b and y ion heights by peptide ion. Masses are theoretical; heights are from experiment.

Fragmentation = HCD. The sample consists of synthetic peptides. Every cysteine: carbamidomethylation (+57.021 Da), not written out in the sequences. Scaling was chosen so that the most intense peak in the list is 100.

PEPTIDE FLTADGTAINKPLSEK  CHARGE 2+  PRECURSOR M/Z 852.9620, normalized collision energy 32
573.32:100% <y5>,
722.89:75% <y14(2+)>,
261.16:69% <b2>,
1157.65:65% <y11>,
815.46:54% <y7>,
1272.68:52% <y12>,
999.58:47% <y9>,
928.55:38% <y8>,
1444.76:38% <y14>,
1343.72:34% <y13>,
362.21:32% <b3>,
672.36:26% <y13(2+)>,
701.42:25% <y6>,
363.19:24% <y3>,
1100.63:22% <y10>,
579.33:19% <y11(2+)>,
636.84:17% <y12(2+)>,
779.43:16% <y15(2+)>,
147.11:14% <y1>,
548.27:10% <b5>,
276.16:8% <y2>,
777.38:8% <b8>,
476.27:6% <y4>,
890.46:4% <b9>,
706.34:4% <b7>,
500.30:4% <y9(2+)>,
605.29:2% <b6>,
433.24:2% <b4>,
550.82:2% <y10(2+)>,
1558.81:1% <b15>

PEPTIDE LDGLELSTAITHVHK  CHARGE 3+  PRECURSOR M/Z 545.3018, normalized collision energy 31
703.39:100% <y13(2+)>,
760.91:95% <y14(2+)>,
229.12:88% <b2>,
618.34:86% <y11(2+)>,
286.14:79% <b3>,
993.55:70% <y9>,
621.35:57% <y5>,
553.82:49% <y10(2+)>,
147.11:46% <y1>,
497.28:45% <y9(2+)>,
734.43:41% <y6>,
284.17:40% <y2>,
805.47:39% <y7>,
906.52:36% <y8>,
520.30:30% <y4>,
453.76:25% <y8(2+)>,
1106.63:19% <y10>,
528.27:18% <b5>,
383.24:17% <y3>,
674.88:15% <y12(2+)>,
399.22:12% <b4>,
626.33:8% <b12(2+)>,
1235.67:8% <y11>,
641.35:6% <b6>,
403.24:6% <y7(2+)>,
367.72:5% <y6(2+)>

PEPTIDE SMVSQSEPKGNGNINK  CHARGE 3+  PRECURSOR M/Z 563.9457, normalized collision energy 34
686.84:100% <y13(2+)>,
736.38:95% <y14(2+)>,
219.08:92% <b2>,
941.52:77% <y9>,
147.11:71% <y1>,
261.16:39% <y2>,
471.26:34% <y9(2+)>,
716.37:29% <y7>,
1157.59:19% <y11>,
643.33:17% <y12(2+)>,
579.30:16% <y11(2+)>,
318.15:11% <b3>,
659.35:8% <y6>,
374.24:8% <y3>,
715.34:8% <b14(2+)>,
533.24:7% <b5>

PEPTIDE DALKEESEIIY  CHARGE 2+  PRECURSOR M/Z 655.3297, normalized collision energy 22
1015.49:100% <b9>,
295.17:41% <y2>,
508.25:39% <b9(2+)>,
902.41:38% <b8>,
182.08:31% <y1>,
564.79:23% <b10(2+)>,
1128.58:19% <b10>,
451.71:8% <b8(2+)>,
686.34:4% <b6>,
1010.50:2% <y8>,
187.07:2% <b2>,
300.16:2% <b3>,
408.25:2% <y3>,
773.37:1% <b7>,
428.25:1% <b4>,
557.29:1% <b5>,
1123.59:1% <y9>,
624.32:1% <y5>

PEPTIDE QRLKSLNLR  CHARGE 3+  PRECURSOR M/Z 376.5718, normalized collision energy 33
175.12:100% <y1>,
402.25:44% <y3>,
602.36:29% <y5>,
288.20:26% <y2>,
515.33:18% <y4>,
526.35:12% <b4>,
398.25:10% <b3>,
307.19:8% <b5(2+)>,
285.17:7% <b2>,
730.46:5% <y6>

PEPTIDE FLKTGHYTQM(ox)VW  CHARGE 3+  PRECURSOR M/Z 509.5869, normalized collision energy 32
205.10:100% <y1>,
538.78:87% <b9(2+)>,
612.30:50% <b10(2+)>,
261.16:34% <b2>,
474.75:25% <b8(2+)>,
684.38:16% <b6>,
1076.55:14% <b9>,
304.17:11% <y2>,
424.23:10% <b7(2+)>

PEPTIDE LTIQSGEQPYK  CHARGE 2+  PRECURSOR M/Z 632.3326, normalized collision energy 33
808.38:100% <y7>,
407.23:81% <y3>,
936.44:48% <y8>,
215.14:41% <b2>,
1049.53:32% <y9>,
721.35:29% <y6>,
147.11:12% <y1>,
1150.57:12% <y10>,
310.18:10% <y2>,
535.29:10% <y4>,
664.33:4% <y5>,
468.72:4% <y8(2+)>,
456.28:3% <b4>

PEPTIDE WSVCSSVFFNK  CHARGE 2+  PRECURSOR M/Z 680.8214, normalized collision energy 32
988.46:100% <y8>,
555.29:67% <y4>,
828.43:64% <y7>,
1087.52:63% <y9>,
1174.56:62% <y10>,
408.22:51% <y3>,
261.16:45% <y2>,
274.12:40% <b2>,
741.39:29% <y6>,
147.11:24% <y1>,
654.36:15% <y5>,
373.19:9% <b3>,
494.73:9% <y8(2+)>

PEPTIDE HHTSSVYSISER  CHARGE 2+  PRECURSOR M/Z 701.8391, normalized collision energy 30
1128.55:100% <y10>,
275.13:72% <b2>,
633.31:55% <y11(2+)>,
1027.51:35% <y9>,
1265.61:11% <y11>,
175.12:8% <y1>,
940.47:7% <y8>,
754.37:5% <y6>,
853.44:5% <y7>,
376.17:2% <b3>,
649.31:2% <b6>,
591.31:2% <y5>,
391.19:1% <y3>

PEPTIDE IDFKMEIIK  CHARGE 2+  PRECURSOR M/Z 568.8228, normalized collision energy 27
454.77:100% <y7(2+)>,
512.28:43% <y8(2+)>,
633.36:21% <y5>,
147.11:21% <y1>,
229.12:17% <b2>,
908.53:16% <y7>,
877.45:12% <b7>,
761.46:12% <y6>,
1023.55:10% <y8>,
260.20:8% <y2>,
990.53:7% <b8>,
764.36:6% <b6>,
373.28:4% <y3>,
502.32:3% <y4>,
376.19:3% <b3>,
381.23:3% <y6(2+)>,
504.28:2% <b4>,
635.32:2% <b5>,
439.23:1% <b7(2+)>,
382.69:1% <b6(2+)>,
495.77:1% <b8(2+)>